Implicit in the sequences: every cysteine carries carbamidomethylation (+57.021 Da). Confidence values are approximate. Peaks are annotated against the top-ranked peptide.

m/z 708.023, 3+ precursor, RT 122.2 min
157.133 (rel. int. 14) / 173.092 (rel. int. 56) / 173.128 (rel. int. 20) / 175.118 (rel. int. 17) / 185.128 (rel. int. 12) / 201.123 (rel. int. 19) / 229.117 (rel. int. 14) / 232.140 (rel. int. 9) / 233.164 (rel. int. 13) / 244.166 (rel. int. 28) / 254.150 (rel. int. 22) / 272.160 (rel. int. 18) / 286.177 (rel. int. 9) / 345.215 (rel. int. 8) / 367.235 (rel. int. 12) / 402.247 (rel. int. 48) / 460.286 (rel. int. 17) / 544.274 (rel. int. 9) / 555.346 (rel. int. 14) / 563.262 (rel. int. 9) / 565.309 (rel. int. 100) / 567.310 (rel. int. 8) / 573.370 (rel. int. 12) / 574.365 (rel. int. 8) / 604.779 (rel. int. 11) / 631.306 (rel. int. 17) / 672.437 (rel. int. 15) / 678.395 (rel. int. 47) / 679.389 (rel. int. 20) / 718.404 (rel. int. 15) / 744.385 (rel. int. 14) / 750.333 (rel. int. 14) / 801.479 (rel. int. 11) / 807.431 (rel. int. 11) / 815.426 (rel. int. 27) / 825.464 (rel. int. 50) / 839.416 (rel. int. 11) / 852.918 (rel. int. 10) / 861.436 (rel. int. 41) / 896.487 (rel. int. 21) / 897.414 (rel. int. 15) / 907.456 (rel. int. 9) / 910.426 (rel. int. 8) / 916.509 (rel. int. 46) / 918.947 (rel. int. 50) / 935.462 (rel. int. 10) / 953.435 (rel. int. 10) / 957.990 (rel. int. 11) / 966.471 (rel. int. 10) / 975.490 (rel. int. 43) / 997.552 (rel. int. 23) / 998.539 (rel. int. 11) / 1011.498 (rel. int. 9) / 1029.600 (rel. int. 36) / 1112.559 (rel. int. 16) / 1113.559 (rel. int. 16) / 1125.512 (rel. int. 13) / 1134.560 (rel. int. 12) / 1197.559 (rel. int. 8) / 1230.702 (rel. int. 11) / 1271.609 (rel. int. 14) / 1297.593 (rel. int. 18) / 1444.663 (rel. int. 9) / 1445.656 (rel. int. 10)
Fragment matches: -
Possible identities: not identified

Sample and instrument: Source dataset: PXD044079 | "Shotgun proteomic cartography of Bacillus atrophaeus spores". Organism: Bacillus atrophaeus ATCC 9372. Conditions of this sample: strain: ATCC 9372; material: spores; extract: SDS-PAGE single band, trypsin digest. Enzyme: trypsin. The peptides were measured on Q Exactive HF.